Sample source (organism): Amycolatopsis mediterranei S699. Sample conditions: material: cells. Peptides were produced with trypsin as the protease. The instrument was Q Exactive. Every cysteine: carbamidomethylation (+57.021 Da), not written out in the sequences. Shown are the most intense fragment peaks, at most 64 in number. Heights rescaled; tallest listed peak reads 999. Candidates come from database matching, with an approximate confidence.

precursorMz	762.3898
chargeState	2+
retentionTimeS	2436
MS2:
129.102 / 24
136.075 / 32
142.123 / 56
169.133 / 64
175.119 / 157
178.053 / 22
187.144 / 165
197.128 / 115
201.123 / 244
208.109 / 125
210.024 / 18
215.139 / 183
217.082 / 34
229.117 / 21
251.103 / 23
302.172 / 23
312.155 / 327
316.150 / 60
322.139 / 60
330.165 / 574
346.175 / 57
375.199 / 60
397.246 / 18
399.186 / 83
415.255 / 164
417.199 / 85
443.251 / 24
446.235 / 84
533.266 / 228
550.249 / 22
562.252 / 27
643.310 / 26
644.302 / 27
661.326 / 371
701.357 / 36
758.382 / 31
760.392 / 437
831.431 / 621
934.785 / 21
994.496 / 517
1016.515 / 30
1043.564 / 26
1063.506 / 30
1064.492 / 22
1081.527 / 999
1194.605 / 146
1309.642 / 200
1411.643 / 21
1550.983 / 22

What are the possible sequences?
LTDISYAVQSAAER, 0.99

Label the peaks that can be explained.
| m/z | ion |
|---|---|
| 175.119 | y1 |
| 375.199 | y3 |
| 446.235 | y4 |
| 533.266 | y5 |
| 661.326 | y6 |
| 760.392 | y7 |
| 831.431 | y8 |
| 994.496 | y9 |
| 1081.527 | y10 |
| 1194.605 | y11 |
| 1309.642 | y12 |
| 215.139 | b2 |
| 330.165 | b3 |
| 443.251 | b4 |
| 643.310 | y6-H2O |
| 644.302 | y6-NH3 |
| 1063.506 | y10-H2O |
| 1064.492 | y10-NH3 |
| 197.128 | b2-H2O |
| 312.155 | b3-H2O |
| 187.144 | a2 |
| 302.172 | a3 |
| 415.255 | a4 |
| 201.123 | int(IS) |
| 217.082 | int(TD) |
| 229.117 | int(DI) |
| 251.103 | int(SY) |
| 316.150 | int(DIS) |
| 322.139 | int(SYA) |
| 417.199 | int(TDIS) |
| 136.075 | Imm-Y |

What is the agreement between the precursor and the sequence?
Theory gives m/z 762.3886; the error is then +1.5 ppm.

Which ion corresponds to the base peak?
The identity of the m/z 1081.527 peak is y10: the last 10 residues (SYAVQSAAER), charge 1+.

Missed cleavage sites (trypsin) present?
No missed cleavages.

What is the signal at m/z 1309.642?
For m/z 1309.642, the assignment is y12: the last 12 residues (DISYAVQSAAER), charge 1+.